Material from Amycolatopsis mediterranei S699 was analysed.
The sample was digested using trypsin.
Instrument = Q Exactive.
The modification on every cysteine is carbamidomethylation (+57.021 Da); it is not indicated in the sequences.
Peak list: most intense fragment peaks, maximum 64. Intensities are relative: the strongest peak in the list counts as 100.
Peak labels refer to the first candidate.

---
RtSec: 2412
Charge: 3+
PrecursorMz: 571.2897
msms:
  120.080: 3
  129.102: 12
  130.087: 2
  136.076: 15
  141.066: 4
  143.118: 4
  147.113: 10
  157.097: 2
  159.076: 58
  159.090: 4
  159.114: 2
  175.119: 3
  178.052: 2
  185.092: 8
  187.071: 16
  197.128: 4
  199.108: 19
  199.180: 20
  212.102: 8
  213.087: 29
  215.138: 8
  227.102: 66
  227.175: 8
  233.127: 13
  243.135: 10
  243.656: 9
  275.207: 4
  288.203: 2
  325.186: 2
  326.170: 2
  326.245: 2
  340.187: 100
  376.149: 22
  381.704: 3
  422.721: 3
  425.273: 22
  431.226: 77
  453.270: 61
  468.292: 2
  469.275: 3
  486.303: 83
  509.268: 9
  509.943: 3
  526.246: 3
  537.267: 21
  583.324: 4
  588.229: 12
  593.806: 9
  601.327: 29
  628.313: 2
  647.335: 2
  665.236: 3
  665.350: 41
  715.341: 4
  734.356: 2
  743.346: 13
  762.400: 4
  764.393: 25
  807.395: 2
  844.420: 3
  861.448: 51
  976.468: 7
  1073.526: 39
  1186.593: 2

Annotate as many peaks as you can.
147.113 (y1 +K) | 275.207 (y2 +K) | 486.303 (y4 +PN) | 243.656 (y4++) | 601.327 (y5 +D) | 764.393 (y6 +Y) | 861.448 (y7 +P) | 431.226 (y7++) | 976.468 (y8 +D) | 1073.526 (y9 +P) | 537.267 (y9++) | 1186.593 (y10 +I) | 593.806 (y10++) | 509.268 (y13+++ +PEI) | 187.071 (b2 +DA) | 526.246 (b5 +PEI) | 129.102 (y1-H2O) | 130.087 (y1-NH3) | 468.292 (y4-H2O) | 469.275 (y4-NH3) | 583.324 (y5-H2O) | 844.420 (y7-NH3) | 159.076 (a2) | 185.092 (internal PD-CO) | 199.108 (internal PE-CO) | 199.180 (internal II-CO) | 212.102 (internal PN) | 213.087 (internal PD) | 215.138 (internal EI-CO) | 227.102 (internal PE) | 227.175 (internal II) | 243.135 (internal EI) | 326.170 (internal IPD) | 340.187 (internal PEI) | 376.149 (internal DPY) | 453.270 (internal PEII) | 588.229 (internal PDPYD) | 665.350 (internal PEIIPD) | 715.341 (internal PYDPNK) | 136.076 (Imm-Y)

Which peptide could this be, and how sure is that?
DAPEIIPDPYDPNKK
Est. probability: 99%